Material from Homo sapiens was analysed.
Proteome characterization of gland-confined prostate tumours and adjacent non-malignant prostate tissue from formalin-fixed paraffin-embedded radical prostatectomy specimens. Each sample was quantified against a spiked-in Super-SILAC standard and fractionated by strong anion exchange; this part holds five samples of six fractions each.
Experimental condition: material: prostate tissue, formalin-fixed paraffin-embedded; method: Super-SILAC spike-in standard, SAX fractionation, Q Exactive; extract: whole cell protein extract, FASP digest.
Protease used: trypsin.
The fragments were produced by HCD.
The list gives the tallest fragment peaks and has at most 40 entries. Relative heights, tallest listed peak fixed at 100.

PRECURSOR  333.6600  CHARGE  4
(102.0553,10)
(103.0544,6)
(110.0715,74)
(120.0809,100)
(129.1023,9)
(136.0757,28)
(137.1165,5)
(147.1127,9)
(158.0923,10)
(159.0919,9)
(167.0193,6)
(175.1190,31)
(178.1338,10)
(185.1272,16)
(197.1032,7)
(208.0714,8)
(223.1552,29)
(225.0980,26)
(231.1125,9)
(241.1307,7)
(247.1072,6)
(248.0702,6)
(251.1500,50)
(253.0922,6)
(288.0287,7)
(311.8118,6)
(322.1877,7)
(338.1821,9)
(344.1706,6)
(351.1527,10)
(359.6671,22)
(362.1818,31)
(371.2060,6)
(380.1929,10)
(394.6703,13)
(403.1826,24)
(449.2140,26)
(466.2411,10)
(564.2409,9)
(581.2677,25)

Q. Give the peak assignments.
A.
175.12,y(1)
338.18,y(2)
466.24,y(3)
581.27,y(4)
359.67,y(5) 2+
403.18,y(6) 2+
251.15,b(2)
380.19,b(3)
158.09,y(1)-NH3
449.21,y(3)-NH3
564.24,y(4)-NH3
351.15,y(5)-NH3 2+
394.67,y(6)-NH3 2+
362.18,b(3)-H2O
223.16,a(2)
197.10,int. SH-CO
225.10,int. SH
253.09,int. HD
102.06,E immonium
110.07,H immonium
120.08,F immonium
136.08,Y immonium

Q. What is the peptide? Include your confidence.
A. HLEFSHDQYR (prob. 99%)

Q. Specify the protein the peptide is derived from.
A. N-acetylneuraminate-9-phosphate synthase (NANS, Q9NR45), residues 87 to 96.